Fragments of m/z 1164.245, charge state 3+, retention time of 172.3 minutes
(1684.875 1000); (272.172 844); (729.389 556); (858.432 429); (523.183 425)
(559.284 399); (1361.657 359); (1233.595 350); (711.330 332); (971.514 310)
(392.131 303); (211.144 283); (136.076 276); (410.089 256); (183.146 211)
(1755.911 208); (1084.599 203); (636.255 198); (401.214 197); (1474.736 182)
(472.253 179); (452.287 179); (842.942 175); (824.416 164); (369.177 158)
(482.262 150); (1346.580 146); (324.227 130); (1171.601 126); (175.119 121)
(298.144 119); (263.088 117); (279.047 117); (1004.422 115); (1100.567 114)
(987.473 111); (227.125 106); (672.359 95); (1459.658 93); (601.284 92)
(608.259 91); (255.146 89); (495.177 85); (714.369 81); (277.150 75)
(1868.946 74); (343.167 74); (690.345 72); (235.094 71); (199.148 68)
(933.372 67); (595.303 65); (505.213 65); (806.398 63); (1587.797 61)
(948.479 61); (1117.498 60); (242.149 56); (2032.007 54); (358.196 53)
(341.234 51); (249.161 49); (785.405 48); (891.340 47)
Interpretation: IC[+45.9877]EMLPEAAINDIYLAPLLQC[+45.9877]LIEGLSAEPR (confidence 98%)
Mods: methylthio (MMTS) blocking on C2 and methylthio (MMTS) blocking on C21 | Molecular formula: C153H252N36O46S5 | Calculated mass: 3489.7090 Da | Share of listed intensity explained: 75% | Cleavages seen: 21 of 30 | Source protein: Karyopherin subunit beta 1 (KPNB1, A0A8V0ZPQ5) | Observed mass: 3489.713 Da
Assignments: 136.076 Y immonium, 175.119 y_1+, 211.144 internal LP, 235.094 a_2+, 242.149 internal LQ, 255.146 y_2-NH3+, 263.088 b_2+, 272.172 y_2+, 279.047 internal C[+45.9877]E, 324.227 internal PLL, 369.177 internal PEAA, 392.131 b_3+, 401.214 y_3+, 410.089 internal C[+45.9877]EM, 452.287 internal PLLQ, 472.253 y_4+, 482.262 internal PEAAI, 505.213 internal C[+45.9877]LIE, 559.284 y_5+, 601.284 internal PLLQC[+45.9877], 608.259 a_5+, 636.255 b_5+, 714.369 internal PLLQC[+45.9877]L, 729.389 y_7+, 785.405 y_14-H2O++, 842.942 y_15++, 858.432 y_8+, 971.514 y_9+, 1004.422 b_9+, 1084.599 y_10+, 1117.498 b_10+, 1233.595 y_11+, 1346.580 b_12+, 1361.657 y_12+, 1459.658 b_13+, 1474.736 y_13+, 1684.875 y_15+, 1755.911 y_16+

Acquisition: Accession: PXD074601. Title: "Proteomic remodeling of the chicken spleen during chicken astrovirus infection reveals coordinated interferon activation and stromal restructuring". The sample derives from Gallus gallus. enzyme=trypsin. MS used: Q Exactive.